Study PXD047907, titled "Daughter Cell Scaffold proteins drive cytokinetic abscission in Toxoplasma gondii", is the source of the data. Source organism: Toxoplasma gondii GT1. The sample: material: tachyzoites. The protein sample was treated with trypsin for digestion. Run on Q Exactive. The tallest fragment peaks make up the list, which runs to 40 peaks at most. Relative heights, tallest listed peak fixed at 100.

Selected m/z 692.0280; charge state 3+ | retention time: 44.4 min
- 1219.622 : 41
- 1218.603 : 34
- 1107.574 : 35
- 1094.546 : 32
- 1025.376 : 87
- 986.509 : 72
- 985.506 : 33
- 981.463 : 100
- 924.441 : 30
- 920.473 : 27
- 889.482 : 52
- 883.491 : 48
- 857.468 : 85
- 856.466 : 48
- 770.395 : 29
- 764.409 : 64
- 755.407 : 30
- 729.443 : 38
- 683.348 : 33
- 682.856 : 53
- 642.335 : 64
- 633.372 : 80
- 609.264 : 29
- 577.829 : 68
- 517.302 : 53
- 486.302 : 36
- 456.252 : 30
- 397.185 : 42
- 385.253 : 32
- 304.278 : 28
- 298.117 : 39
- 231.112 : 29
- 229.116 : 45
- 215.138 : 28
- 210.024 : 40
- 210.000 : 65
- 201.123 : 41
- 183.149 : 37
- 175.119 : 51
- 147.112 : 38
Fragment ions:
y1 +R	175.119
y3 +PL	385.253
y4 +T	486.302
y5 +F	633.372
y6 +M	764.409
y7 +C(cam)	924.441
y8 +G	981.463
y9 +L	1094.546
b7	770.395
b8 +L	883.491
Ranked matches:
1. AEAQKIELPLGC(cam)MFTPLR - 0.90
Modified residues: carbamidomethylation on C12
Calculated mass: 2073.0751 Da
Explained intensity: 27%
Species: Toxoplasma gondii
Neutral mass: 2073.062 Da